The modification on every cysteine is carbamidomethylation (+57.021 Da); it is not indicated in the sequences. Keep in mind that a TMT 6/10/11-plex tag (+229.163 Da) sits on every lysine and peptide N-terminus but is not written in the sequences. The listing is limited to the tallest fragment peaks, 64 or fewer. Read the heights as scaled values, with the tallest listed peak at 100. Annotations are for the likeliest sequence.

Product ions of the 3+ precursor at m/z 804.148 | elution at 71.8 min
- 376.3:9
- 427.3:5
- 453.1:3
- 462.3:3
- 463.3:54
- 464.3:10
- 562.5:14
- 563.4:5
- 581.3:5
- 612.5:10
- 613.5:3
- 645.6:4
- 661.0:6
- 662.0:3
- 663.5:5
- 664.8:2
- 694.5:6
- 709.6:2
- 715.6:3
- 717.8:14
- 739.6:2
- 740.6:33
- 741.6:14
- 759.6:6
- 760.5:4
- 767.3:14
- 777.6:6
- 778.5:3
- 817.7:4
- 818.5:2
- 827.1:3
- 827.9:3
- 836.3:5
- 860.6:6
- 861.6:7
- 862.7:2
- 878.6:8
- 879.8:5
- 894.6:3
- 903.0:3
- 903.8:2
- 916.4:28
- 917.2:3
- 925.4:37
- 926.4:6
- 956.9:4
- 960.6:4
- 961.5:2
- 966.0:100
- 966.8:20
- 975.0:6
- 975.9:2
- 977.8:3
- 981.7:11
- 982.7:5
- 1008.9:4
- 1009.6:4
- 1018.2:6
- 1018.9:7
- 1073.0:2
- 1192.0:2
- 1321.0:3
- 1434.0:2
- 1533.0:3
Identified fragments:
y1: 376.3
y2: 463.3
y2+i: 464.3
y3: 562.5
y3+i: 563.4
b4: 612.5
b4+i: 613.5
y4-H2O: 645.6
b11^2: 661.0
y4: 663.5
y11^2: 715.6
b12^2: 717.8
b5: 740.6
b5+i: 741.6
b13^2: 767.3
y5: 777.6
b14^2: 817.7
y14-H2O^2: 827.1
y14^2: 836.3
y6-H2O: 860.6
y6-NH3: 861.6
y6-NH3+i: 862.7
y6: 878.6
y6+i: 879.8
b7: 894.6
b16-H2O^2: 916.4
b16^2: 925.4
y7-NH3: 960.6
y7-NH3+i: 961.5
b17-H2O^2: 966.0
b8: 981.7
b8+i: 982.7
b18^2: 1018.2
b12: 1434.0
b13: 1533.0
Assignment: VALVQPGSPLEIVTNTVSK
Match confidence: 99%
Alternative assignments: n/a
PTMs: only the fixed ones
Matched intensity: 79%
Bond coverage: 12 of 18
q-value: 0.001
Observed mass: 2409.422 Da
Order not shown by the fragments: V1-V4, P6-G7, P9-E11

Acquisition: The sample was sourced from Pelagomonas calceolata. Experimental condition: strain: CCMP1756; material: cells; medium: Aquil synthetic seawater; mixed conditions: iron replete, deplete and resupply at high and low light, day and night, plus pooled reference; fraction: 10. The peptides come from proteins digested with trypsin. The fragmentation method was CID, and the measurements were made on LTQ Orbitrap Velos. Fragment tolerance: 0.5 m/z.